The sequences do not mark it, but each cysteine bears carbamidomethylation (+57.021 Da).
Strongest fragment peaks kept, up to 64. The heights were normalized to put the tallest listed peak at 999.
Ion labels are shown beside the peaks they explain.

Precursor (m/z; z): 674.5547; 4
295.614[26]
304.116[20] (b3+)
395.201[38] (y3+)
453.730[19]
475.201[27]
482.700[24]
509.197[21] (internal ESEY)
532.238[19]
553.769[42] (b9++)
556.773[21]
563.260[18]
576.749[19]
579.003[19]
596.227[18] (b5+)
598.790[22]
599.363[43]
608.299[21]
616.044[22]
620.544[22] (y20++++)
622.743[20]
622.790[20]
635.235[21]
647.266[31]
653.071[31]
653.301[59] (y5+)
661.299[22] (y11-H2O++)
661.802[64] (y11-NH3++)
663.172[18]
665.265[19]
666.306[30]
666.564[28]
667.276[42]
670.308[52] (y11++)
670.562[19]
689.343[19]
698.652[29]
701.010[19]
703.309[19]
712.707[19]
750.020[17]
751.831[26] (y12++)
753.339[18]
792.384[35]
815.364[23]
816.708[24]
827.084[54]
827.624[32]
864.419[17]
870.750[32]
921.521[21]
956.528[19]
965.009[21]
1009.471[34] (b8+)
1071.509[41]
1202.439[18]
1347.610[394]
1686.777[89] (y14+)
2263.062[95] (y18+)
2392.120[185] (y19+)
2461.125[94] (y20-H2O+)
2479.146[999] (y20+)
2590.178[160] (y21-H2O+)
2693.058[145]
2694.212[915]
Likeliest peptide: SESEYERKPSYGRSEEQEEGYR
Certainty: 90%
Modifications: none; Elemental formula: C112H167N33O45; Calculated monoisotopic mass: 2694.1794 Da; Intensity explained: 45%; Cleavages seen: 10 of 21; Precursor neutral mass: 2694.190 Da

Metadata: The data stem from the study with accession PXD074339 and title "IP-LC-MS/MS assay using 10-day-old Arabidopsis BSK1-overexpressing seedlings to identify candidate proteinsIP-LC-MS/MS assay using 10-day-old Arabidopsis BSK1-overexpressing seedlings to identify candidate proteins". The sample was obtained from Arabidopsis thaliana. Recorded for this sample: material: seedlings; time: 10 days; extract: anti-GFP immunoprecipitation. Proteins were cut into peptides with trypsin. The spectra come from timsTOF Pro, and fragmentation was by CID.